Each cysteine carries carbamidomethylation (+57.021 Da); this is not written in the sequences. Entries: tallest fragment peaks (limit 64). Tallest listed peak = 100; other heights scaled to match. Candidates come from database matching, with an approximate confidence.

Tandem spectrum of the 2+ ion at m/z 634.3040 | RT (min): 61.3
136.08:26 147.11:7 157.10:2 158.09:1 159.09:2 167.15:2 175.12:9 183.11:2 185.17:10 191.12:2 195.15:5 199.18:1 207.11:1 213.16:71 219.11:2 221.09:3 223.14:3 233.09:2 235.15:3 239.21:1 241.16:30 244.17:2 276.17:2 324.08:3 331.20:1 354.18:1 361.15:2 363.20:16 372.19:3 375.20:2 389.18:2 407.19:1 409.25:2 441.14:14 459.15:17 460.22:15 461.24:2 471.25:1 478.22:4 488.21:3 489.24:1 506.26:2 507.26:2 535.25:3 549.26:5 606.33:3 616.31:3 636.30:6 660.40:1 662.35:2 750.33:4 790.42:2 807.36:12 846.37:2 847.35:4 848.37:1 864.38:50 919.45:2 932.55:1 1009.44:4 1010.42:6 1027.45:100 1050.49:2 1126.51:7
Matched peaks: 175.12 y1 +R; 276.17 y2 +T; 363.20 y3 +S; 478.22 y4 +D; 549.26 y5 +A; 636.30 y6 +S; 750.33 y7 +N; 807.36 y8 +G; 864.38 y9 +G; 1027.45 y10 +Y; 1126.51 y11 +V; 241.16 b2 +[Acetyl]-VV; 461.24 b4 +YG; 158.09 y1-NH3; 460.22 y4-H2O; 846.37 y9-H2O; 847.35 y9-NH3; 1009.44 y10-H2O; 1010.42 y10-NH3; 223.14 b2-H2O; 213.16 a2; 221.09 internal YG; 136.08 Imm-Y
Top hit: [Acetyl]-VVYGGNSADSTR [moderate]

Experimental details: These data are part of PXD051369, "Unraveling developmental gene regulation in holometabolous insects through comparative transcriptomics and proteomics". The sample material stems from Bombyx mori. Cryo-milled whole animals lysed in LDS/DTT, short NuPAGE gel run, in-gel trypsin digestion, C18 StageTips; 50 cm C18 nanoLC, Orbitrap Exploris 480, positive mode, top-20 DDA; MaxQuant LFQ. Conditions of this sample: material: whole animal; time: pupa, day 3 post-pupation; stage: pupa. The digest was prepared with trypsin. The peptide ions were fragmented by HCD; the mass spectrometer was Orbitrap Exploris 480.